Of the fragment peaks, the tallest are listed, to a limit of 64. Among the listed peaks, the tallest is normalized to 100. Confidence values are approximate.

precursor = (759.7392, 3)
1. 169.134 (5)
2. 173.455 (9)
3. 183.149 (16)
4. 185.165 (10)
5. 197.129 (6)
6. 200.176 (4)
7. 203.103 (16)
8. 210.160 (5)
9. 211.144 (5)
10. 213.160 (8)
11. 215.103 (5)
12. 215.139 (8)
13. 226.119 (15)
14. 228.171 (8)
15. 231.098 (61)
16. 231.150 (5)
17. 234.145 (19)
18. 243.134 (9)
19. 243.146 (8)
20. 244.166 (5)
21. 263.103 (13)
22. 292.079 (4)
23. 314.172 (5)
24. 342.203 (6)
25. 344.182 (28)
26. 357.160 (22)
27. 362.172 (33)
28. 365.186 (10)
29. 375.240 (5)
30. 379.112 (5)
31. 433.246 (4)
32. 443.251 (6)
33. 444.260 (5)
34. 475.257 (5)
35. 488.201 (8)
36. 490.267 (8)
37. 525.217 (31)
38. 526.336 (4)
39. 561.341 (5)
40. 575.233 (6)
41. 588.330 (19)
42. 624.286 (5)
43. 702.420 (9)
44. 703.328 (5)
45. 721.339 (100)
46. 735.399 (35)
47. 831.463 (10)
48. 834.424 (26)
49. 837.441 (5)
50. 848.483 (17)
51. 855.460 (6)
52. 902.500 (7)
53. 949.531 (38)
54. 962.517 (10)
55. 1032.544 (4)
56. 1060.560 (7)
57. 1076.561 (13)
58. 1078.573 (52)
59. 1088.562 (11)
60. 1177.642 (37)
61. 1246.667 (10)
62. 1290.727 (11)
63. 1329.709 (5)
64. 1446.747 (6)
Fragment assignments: 200.176 a2; 210.160 b2-18; 211.144 b2-17; 228.171 b2; 234.145 y2; 314.172 int(IEA); 342.203 int(VIE); 357.160 int(PVC(cam)); 362.172 int(VFD); 365.186 y3; 375.240 b3; 379.112 int(C(cam)MS); 475.257 int(FDVI); 488.201 int(PVC(cam)M); 490.267 b4; 525.217 y4; 575.233 int(PVC(cam)MS); 624.286 y5; 702.420 b6; 703.328 y6-18; 721.339 y6; 831.463 b7; 834.424 y7; 902.500 b8; 962.517 y8; 1076.561 y9; 1088.562 b10; 1246.667 y11; 1446.747 y13
Call: KVFDVIEAEGLNKLPVC(cam)MSK
Probability: 99%
Modifications: carbamidomethylation on C17
Formula: C101H169N25O30S2
Monoisotopic mass: 2276.1909 Da
Mass error: +2.2 ppm
Matched intensity: 45%
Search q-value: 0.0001
Organism: Fusobacterium nucleatum
Measured neutral mass: 2276.196 Da
Stretches of unproven order: K1-V2, V5-I6, S19-K20

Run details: Organism of origin: Fusobacterium nucleatum subsp. nucleatum ATCC 23726. Experimental condition: strain: ATCC 23726; material: cells; genome: NZ_CP028109.1. Proteins were subjected to digestion with trypsin. Acquisition: HCD on Orbitrap Fusion.